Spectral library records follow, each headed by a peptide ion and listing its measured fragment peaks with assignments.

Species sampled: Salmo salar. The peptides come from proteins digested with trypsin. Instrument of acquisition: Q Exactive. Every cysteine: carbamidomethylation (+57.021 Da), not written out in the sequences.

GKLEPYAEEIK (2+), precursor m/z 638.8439
186.124	54	b2
201.087	10	internal-AE
233.129	15	?
260.197	16	y2
281.197	49	b3-H2O
297.156	20	?
299.208	23	b3
332.161	16	internal-PYA
364.150	8	internal-YAE
371.230	14	y3-H2O
399.226	9	?
428.250	17	b4
443.194	9	?
461.204	21	internal-EPYA
493.193	5	internal-YAEE
518.281	11	y4
562.253	7	?
572.233	10	?
589.320	17	y5
590.245	45	internal-PYAEE
599.310	10	?
675.336	8	?
680.301	5	?
703.329	19	internal-PYAEEI
706.425	4	?
746.377	11	?
752.385	7	y6
790.384	4	?
800.867	4	?
832.375	6	?
847.426	9	?
849.436	100	y7
960.468	14	y8-H2O
975.479	5	?
978.476	17	y8
1007.378	2	?
1008.374	2	?
1017.486	4	b9
1062.508	8	?
1091.565	24	y9
Probability: 99%